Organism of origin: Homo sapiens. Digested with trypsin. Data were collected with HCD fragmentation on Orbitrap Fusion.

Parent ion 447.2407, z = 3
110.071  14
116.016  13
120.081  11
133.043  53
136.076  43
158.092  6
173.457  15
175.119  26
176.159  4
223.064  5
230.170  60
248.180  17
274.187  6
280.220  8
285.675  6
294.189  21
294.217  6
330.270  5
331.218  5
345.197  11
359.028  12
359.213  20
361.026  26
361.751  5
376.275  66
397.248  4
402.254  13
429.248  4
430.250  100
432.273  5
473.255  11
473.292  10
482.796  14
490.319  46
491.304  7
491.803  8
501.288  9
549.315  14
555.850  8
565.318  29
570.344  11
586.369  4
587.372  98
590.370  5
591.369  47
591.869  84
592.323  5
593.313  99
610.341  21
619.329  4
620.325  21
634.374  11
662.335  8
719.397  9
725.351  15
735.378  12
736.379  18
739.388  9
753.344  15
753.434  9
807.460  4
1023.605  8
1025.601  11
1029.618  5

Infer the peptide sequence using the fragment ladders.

The precursor ion (m/z 447.2407, charge 3+) has a neutral mass of 1338.700 Da.

Here is the y series, read from the C-terminus and starting from water plus a proton (19.018):
y1 376.275: +357.257 = K(+229.16)
y2 490.319: +114.044 = N
y3 587.372: +97.053 = P
How far from the last y ion to MH+? 752.34 = a gap that this step does not resolve

Beginning at a proton (1.007), read the b ions from the N-terminus:
b1 359.213: +358.206 = E with the terminal +229.16
b2 430.250: +71.037 = A
b3 593.313: +163.063 = Y
b4 753.344: +160.031 = C(+57.02)
From the last b ion to the whole peptide (MH+ - H2O): 568.35 = a gap that this step does not resolve

matched_peptide = [TMT6plex]-EAYC[Carbamidomethyl]PNK[TMT6plex]; calculated_mass = 1338.701 Da.

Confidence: 0.99
Peaks accounted for: immonium C(cam) = 133.043, immonium Y = 136.076, tag ion = 230.170, y3-NH3++ = 285.675, y3++ = 294.189, a1 = 331.218, b1 = 359.213, y1 = 376.275, a2 = 402.254, b2 = 430.250, y2-NH3 = 473.292, y2 = 490.319, a3 = 565.318, y3-NH3 = 570.344, y3 = 587.372, b3 = 593.313, a4 = 725.351, b4 = 753.344